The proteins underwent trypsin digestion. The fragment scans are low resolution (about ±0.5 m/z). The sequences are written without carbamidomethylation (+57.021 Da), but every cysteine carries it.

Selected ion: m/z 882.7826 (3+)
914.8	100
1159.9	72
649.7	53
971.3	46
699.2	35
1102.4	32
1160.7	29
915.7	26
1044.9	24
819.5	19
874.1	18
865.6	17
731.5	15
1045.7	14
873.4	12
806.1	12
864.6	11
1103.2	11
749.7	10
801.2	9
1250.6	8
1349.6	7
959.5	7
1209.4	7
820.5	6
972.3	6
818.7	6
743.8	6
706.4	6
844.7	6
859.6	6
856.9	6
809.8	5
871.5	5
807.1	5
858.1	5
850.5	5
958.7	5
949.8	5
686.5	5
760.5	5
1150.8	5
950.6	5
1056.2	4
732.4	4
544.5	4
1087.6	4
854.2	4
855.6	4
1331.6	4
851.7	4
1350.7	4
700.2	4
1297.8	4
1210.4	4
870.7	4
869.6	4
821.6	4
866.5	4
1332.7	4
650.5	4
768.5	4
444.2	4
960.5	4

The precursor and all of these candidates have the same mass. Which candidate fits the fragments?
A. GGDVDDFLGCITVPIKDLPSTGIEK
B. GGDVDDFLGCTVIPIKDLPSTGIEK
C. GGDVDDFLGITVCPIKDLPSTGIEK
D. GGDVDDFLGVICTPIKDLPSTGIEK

Candidate A.

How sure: confident, 99%
Peaks accounted for: 731.5 [y7]; 959.5 [y9]; 544.5 [y10++]; 1297.8 [y12]; 649.7 [y12++]; 699.2 [y13++]; 749.7 [y14++]; 806.1 [y15++]; 914.8 [y17++]; 971.3 [y18++]; 1044.9 [y19++]; 1102.4 [y20++]; 1159.9 [y21++]; 1209.4 [y22++]; 444.2 [b5]; 706.4 [b7]; 819.5 [b8]; 1349.6 [b13]; 958.7 [b18++]; 1250.6 [b12 or b24++]; 732.4 [y7 M+1]; 820.5 [b8 M+1]; 960.5 [y9 M+1]; 1350.7 [b13 M+1]